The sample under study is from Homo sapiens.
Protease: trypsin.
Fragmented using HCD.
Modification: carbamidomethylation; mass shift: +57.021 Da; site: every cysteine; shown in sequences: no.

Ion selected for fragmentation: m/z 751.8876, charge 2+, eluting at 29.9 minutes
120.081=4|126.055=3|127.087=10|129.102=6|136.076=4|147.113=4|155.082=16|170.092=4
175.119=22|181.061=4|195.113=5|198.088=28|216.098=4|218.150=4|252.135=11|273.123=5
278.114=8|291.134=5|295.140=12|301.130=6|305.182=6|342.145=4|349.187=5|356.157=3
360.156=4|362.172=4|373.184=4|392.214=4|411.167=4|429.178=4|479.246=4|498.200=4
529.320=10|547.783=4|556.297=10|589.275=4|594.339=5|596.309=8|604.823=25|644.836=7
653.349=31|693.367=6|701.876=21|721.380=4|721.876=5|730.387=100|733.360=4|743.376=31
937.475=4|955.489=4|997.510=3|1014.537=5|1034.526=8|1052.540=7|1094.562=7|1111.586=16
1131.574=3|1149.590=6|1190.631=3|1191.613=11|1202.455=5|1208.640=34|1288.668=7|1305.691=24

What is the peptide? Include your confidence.
#1 (carb)-GPPPPPTASEPTRR (prob. 0.99)

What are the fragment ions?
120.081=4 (n/a)|126.055=3 (n/a)|127.087=10 (n/a)|129.102=6 (n/a)|136.076=4 (n/a)|147.113=4 (n/a)|155.082=16 (n/a)|170.092=4 (a_2)
175.119=22 (y_1)|181.061=4 (n/a)|195.113=5 (internal PP)|198.088=28 (b_2)|216.098=4 (n/a)|218.150=4 (n/a)|252.135=11 (n/a)|273.123=5 (n/a)
278.114=8 (n/a)|291.134=5 (n/a)|295.140=12 (b_3)|301.130=6 (n/a)|305.182=6 (n/a)|342.145=4 (n/a)|349.187=5 (n/a)|356.157=3 (n/a)
360.156=4 (n/a)|362.172=4 (n/a)|373.184=4 (n/a)|392.214=4 (n/a)|411.167=4 (n/a)|429.178=4 (n/a)|479.246=4 (n/a)|498.200=4 (n/a)
529.320=10 (y_4)|547.783=4 (y_10-NH3(2+))|556.297=10 (y_10(2+))|589.275=4 (n/a)|594.339=5 (n/a)|596.309=8 (y_11-NH3(2+))|604.823=25 (y_11(2+))|644.836=7 (y_12-NH3(2+))
653.349=31 (y_12(2+))|693.367=6 (y_13-NH3(2+))|701.876=21 (y_13(2+))|721.380=4 (n/a)|721.876=5 (n/a)|730.387=100 (n/a)|733.360=4 (n/a)|743.376=31 (prec-NH3(2+))
937.475=4 (n/a)|955.489=4 (n/a)|997.510=3 (y_9-NH3)|1014.537=5 (y_9)|1034.526=8 (n/a)|1052.540=7 (n/a)|1094.562=7 (y_10-NH3)|1111.586=16 (y_10)
1131.574=3 (n/a)|1149.590=6 (n/a)|1190.631=3 (y_11-H2O)|1191.613=11 (y_11-NH3)|1202.455=5 (n/a)|1208.640=34 (y_11)|1288.668=7 (y_12-NH3)|1305.691=24 (y_12)

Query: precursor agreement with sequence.
Error -2.1 ppm vs. calculated m/z 751.8891.